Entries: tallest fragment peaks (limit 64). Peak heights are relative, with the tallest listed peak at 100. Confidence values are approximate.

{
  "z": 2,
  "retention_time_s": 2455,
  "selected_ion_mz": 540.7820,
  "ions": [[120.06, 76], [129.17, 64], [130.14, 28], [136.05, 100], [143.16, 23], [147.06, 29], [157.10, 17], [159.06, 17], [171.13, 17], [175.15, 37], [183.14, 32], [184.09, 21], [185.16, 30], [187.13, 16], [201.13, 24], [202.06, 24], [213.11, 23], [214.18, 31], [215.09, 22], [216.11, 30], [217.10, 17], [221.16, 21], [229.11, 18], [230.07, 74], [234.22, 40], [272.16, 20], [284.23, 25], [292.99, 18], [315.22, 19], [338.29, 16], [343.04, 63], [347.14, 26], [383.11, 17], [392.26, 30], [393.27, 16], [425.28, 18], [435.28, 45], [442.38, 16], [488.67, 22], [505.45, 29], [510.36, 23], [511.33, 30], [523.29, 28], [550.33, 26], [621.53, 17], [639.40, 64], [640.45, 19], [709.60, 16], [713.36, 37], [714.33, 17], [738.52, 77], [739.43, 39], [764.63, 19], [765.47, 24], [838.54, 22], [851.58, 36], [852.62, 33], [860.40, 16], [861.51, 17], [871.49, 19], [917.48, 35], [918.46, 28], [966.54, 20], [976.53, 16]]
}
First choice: NDLVEYISK
Reliability: 99%
Mods: none
Calculated mass: 1079.5499 Da
Precursor mass error: -0.4 ppm
Matched intensity: 41%
Bonds covered: 8 of 8
Neutral mass: 1079.549 Da
Marked peaks: 129.17 = y1-H2O, 136.05 = imm Y, 147.06 = y1, 213.11 = b2-NH3, 216.11 = y2-H2O, 230.07 = b2, 234.22 = y2, 315.22 = a3, 343.04 = b3, 347.14 = y3, 425.28 = b4-NH3, 442.38 = b4, 510.36 = y4, 639.40 = y5, 640.45 = y5 isotope, 738.52 = y6, 739.43 = y6 isotope, 851.58 = y7, 966.54 = y8

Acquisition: In terms of species, the sample is from Exaiptasia diaphana. Host fraction separated from symbionts by centrifugation, freeze-dried; proteins from metabolite-extraction pellet by filter-aided prep (SDC, reduction, alkylation, trypsin), C18 desalting; nanoLC C18 gradient, Orbitrap Fusion Lumos DDA top-20 HCD, ion-trap MS2. Sample details: material: host tissue fraction (symbionts removed). Protease for the digest: trypsin. The spectra come from Orbitrap Fusion Lumos, and fragmentation was by HCD. The fragment scans are low resolution (about ±0.5 m/z).